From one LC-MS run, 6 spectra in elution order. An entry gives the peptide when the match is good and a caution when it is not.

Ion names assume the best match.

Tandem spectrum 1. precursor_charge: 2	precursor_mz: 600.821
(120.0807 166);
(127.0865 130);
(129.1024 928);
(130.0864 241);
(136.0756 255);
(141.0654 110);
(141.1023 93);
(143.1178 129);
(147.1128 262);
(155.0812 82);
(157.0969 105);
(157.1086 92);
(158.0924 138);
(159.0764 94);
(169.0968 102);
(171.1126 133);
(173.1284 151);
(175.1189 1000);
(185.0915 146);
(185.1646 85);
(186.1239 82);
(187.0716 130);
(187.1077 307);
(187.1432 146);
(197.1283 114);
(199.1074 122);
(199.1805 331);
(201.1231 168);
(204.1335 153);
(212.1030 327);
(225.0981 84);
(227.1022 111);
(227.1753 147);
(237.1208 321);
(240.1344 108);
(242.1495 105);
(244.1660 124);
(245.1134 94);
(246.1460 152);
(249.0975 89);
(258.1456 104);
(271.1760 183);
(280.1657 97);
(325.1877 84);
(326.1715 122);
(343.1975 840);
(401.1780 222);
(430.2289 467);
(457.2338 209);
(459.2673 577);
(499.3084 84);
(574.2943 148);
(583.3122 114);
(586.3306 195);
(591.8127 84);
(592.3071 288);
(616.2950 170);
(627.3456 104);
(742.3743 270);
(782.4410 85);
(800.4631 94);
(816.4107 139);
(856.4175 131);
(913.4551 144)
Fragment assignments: nothing assigned
Potential peptides: unassigned

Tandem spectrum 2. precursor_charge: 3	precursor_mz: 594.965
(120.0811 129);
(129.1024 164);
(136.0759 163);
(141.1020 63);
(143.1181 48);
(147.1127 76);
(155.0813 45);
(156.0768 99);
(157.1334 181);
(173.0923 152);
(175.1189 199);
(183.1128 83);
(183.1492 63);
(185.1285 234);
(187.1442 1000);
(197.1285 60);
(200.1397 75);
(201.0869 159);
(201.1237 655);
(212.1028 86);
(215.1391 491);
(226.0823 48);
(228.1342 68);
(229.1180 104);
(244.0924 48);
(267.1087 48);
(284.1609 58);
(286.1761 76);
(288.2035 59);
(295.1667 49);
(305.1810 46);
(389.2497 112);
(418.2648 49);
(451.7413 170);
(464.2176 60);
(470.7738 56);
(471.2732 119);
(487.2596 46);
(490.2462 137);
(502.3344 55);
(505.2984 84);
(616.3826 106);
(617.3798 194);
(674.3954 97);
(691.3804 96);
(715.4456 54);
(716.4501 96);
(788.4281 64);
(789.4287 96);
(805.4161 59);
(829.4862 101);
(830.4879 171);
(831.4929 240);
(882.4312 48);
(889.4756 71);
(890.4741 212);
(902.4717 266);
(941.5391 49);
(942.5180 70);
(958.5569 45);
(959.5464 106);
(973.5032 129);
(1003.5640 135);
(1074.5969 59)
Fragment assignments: nothing assigned
Potential peptides: not identified

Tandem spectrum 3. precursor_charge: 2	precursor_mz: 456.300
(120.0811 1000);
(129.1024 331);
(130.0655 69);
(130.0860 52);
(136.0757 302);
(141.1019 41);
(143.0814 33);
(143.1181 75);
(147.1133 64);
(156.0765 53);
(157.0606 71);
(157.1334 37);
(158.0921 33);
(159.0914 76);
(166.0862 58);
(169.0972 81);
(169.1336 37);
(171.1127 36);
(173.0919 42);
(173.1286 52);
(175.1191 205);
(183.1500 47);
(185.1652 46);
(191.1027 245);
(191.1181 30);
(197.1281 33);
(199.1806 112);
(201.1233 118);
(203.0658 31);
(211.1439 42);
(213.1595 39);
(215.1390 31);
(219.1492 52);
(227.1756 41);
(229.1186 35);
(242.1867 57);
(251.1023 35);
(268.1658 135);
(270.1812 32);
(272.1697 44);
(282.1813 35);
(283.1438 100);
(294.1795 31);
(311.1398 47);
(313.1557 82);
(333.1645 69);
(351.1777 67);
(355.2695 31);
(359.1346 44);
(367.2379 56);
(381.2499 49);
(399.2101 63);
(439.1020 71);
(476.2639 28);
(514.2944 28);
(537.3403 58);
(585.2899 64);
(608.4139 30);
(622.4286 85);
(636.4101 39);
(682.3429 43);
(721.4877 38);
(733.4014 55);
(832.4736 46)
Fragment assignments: nothing assigned
Potential peptides: no peptide assigned

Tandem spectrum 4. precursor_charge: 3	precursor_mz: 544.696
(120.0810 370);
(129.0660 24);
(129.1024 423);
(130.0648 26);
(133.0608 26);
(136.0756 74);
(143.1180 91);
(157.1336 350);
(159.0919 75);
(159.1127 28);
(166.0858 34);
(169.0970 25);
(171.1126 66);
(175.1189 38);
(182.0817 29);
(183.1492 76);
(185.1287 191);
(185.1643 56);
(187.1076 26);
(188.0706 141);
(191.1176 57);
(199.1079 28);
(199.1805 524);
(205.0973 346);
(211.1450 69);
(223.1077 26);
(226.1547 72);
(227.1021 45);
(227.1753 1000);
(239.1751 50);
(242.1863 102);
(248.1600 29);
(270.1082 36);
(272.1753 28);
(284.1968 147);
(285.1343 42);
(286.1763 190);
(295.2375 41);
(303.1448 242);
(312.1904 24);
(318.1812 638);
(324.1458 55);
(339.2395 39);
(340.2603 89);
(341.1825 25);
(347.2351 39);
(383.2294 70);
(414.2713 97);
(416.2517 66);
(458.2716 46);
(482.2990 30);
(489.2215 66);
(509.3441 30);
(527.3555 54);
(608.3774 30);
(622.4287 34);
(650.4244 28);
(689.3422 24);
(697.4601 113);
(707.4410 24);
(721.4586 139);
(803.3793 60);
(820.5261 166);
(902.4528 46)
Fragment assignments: nothing assigned
Potential peptides: unidentified

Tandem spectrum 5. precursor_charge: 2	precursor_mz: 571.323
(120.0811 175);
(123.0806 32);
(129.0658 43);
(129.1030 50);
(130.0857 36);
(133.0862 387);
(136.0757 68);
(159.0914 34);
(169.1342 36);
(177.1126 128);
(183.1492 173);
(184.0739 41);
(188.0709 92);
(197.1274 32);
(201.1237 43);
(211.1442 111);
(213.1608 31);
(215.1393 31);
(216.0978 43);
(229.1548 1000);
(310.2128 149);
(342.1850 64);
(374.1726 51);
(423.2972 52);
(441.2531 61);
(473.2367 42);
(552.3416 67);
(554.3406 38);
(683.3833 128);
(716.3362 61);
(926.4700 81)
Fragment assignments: nothing assigned
Potential peptides: no confident match

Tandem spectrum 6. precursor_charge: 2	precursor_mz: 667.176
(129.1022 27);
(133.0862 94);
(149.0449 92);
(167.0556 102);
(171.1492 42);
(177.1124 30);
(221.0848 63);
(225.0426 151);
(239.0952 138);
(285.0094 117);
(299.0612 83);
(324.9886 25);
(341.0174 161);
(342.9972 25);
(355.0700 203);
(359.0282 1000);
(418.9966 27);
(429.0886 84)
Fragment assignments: nothing assigned
Potential peptides: none found

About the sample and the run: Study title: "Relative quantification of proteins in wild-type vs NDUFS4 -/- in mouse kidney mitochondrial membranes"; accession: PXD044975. Sample origin: Mus musculus. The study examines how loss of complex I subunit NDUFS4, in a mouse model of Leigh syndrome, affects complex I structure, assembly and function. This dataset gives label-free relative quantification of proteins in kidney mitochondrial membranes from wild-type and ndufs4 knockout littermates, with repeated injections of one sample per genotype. Sample conditions: material: kidney mitochondrial membranes; genotype: wild type; health: healthy; time: age 4-5 weeks. Cleavage enzyme: trypsin. Instrument: Q Exactive HF; fragmentation: HCD.